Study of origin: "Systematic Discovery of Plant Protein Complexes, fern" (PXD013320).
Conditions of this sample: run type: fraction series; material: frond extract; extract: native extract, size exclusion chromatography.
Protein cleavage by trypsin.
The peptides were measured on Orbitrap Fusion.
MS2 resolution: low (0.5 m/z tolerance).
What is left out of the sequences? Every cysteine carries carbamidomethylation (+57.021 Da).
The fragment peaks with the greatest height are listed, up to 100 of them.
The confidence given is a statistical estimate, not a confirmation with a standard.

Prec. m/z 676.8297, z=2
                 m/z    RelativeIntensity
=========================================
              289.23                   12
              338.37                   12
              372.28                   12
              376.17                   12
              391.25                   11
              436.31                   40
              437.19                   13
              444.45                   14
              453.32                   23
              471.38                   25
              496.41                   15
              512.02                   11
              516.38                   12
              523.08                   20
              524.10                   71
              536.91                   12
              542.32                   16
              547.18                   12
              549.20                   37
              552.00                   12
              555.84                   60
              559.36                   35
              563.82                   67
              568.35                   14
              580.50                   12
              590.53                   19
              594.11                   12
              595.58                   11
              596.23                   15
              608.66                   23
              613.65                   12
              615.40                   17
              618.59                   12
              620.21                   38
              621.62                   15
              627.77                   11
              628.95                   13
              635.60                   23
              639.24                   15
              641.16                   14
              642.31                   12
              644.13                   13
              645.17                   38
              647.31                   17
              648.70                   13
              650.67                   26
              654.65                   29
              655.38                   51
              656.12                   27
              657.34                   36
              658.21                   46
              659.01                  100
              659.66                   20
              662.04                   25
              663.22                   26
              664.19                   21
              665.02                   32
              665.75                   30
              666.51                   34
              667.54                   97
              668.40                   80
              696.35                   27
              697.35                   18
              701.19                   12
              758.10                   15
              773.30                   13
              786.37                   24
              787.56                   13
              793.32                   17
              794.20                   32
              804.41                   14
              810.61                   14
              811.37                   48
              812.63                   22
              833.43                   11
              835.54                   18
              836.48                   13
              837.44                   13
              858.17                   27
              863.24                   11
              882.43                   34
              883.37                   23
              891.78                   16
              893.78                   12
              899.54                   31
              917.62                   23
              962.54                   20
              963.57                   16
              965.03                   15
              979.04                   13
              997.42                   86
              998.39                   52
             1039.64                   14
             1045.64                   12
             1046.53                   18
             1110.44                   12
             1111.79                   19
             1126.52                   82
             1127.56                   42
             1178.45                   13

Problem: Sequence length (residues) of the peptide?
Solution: The peptide has 11 residues.

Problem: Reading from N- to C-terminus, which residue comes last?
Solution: Arginine, symbol R.

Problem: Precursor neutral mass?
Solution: The calculation (m/z − 1.00728) × 2 returns 1351.645 Da.

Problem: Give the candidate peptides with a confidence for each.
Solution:
* ELIDADFIM(ox)NR	secure, 99%

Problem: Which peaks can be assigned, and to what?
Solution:
  667.54 precursor-H2O++
  997.42 y(8)
  555.84 y(9)++
  998.39 y(8) M+1
  811.37 y(6)
  436.31 y(3)
  549.20 y(4)
  657.34 b(6)
  882.43 y(7)
  696.35 y(5)
  471.38 b(4)
  786.37 b(7)-H2O
  883.37 y(7) M+1
  453.32 b(4)-H2O
  1046.53 b(9)-H2O
  793.32 y(6)-H2O
  542.32 b(5)
  804.41 b(7)
  787.56 b(7)-H2O M+1
  437.19 y(3) M+1
  1178.45 b(10)
  289.23 y(2)
  1110.44 y(9)